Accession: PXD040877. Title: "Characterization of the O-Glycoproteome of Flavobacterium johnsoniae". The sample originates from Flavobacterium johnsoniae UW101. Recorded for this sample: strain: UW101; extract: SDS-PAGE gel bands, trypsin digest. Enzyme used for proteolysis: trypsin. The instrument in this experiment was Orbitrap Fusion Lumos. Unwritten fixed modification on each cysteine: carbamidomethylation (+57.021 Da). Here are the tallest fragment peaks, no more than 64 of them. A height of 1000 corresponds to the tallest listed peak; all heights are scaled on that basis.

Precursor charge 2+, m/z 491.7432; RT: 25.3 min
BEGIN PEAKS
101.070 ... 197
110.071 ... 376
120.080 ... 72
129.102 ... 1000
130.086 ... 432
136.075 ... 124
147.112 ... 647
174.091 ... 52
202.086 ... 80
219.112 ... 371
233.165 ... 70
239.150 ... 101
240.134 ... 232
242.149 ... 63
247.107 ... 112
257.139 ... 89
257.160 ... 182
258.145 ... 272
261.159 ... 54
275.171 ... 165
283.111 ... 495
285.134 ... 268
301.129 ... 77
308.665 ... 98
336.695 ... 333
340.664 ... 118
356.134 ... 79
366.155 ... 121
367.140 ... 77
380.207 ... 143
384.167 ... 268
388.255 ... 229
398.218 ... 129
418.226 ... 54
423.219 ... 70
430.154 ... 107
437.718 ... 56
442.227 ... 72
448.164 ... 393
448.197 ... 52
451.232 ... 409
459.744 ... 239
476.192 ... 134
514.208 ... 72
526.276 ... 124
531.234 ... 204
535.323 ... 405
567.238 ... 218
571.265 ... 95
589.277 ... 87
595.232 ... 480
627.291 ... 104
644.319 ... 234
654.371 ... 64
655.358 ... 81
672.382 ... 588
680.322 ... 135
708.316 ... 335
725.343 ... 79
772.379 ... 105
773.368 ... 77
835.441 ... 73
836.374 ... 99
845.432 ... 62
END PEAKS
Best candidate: M[Oxidation]YHFLQK
Conf.: very strong, 99%
Explained intensity: 77%
Protein: 50S ribosomal protein L27 (Fjoh_0737, A5FLZ9)
Protein's organism: Flavobacterium johnsoniae
Neutral mass: 981.472 Da
Residues whose order the peaks leave open: none
Peak identities: 147.112 [y1]; 275.171 [y2]; 388.255 [y3]; 535.323 [y4]; 672.382 [y5]; 336.695 [y5++]; 835.441 [y6]; 418.226 [y6++]; 448.164 [b3]; 595.232 [b4]; 708.316 [b5]; 836.374 [b6]; 129.102 [y1-H2O]; 130.086 [y1-NH3]; 257.160 [y2-H2O]; 258.145 [y2-NH3]; 655.358 [y5-NH3]; 247.107 [b2-CH4SO]; 384.167 [b3-CH4SO]; 430.154 [b3-H2O]; 531.234 [b4-CH4SO]; 644.319 [b5-CH4SO]; 772.379 [b6-CH4SO]; 283.111 [a2]; 567.238 [a4]; 680.322 [a5]; 459.744 [precursor-CH4SO++]; 233.165 [internal FL-CO]; 242.149 [internal LQ]; 257.139 [internal HF-CO]; 261.159 [internal FL]; 285.134 [internal HF]; 301.129 [internal YH]; 398.218 [internal HFL]; 448.197 [internal YHF]; 526.276 [internal HFLQ]; 101.070 [Imm-Q]; 110.071 [Imm-H]; 120.080 [Imm-F]; 136.075 [Imm-Y]